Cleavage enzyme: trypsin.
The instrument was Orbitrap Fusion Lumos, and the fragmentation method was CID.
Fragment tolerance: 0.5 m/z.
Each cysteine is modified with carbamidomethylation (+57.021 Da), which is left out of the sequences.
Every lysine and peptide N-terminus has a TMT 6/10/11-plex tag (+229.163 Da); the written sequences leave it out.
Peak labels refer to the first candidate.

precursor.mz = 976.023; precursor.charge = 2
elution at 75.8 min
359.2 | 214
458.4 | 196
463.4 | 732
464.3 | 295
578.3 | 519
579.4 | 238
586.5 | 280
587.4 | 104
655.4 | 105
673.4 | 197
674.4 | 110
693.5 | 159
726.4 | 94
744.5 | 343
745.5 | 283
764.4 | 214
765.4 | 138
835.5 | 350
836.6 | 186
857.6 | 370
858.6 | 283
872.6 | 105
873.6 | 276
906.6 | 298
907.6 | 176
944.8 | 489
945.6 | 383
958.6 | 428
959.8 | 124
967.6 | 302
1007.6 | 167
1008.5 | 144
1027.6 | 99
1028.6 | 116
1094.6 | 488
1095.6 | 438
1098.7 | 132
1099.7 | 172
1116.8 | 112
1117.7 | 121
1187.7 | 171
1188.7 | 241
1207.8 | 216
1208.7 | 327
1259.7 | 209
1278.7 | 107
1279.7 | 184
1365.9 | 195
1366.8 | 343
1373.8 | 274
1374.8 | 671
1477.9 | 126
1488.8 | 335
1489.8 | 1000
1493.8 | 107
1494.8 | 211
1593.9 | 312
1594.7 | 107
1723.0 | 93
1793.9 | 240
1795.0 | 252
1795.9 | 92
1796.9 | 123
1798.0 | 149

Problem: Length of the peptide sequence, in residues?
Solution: Its length is 15 residues.

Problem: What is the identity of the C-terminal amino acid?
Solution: Lysine (K)

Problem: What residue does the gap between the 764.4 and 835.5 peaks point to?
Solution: Peak-to-peak difference 71.1; matches alanine (A), residue mass 71.0.

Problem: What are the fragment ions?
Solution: 359.2 = b1; 458.4 = b2; 463.4 = y2; 464.3 = y2+i; 578.3 = y3; 579.4 = y3+i; 586.5 = b3; 587.4 = b3+i; 655.4 = b4-H2O; 673.4 = b4; 674.4 = b4+i; 693.5 = y4; 726.4 = b5-H2O; 744.5 = b5; 764.4 = y5; 765.4 = y5+i; 835.5 = y6; 836.6 = y6+i; 857.6 = b6; 906.6 = y7; 907.6 = y7+i; 944.8 = b7; 1007.6 = y8; 1027.6 = b8-H2O; 1028.6 = b8-NH3; 1094.6 = y9; 1098.7 = b9-H2O; 1099.7 = b9-NH3; 1116.8 = b9; 1187.7 = b10; 1207.8 = y10; 1278.7 = y11; 1365.9 = y12; 1373.8 = b12; 1488.8 = b13; 1493.8 = y13

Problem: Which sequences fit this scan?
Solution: EVQSALSTAAADDSK
Confidence: 99%

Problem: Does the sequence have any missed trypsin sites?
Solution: The peptide contains none.

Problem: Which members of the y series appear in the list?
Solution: y2, y3, y4, y5, y6, y7, y8, y9, y10, y11, y12 and y13.

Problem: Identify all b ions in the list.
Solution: b1, b2, b3, b4, b5, b6, b7, b9, b10, b12 and b13.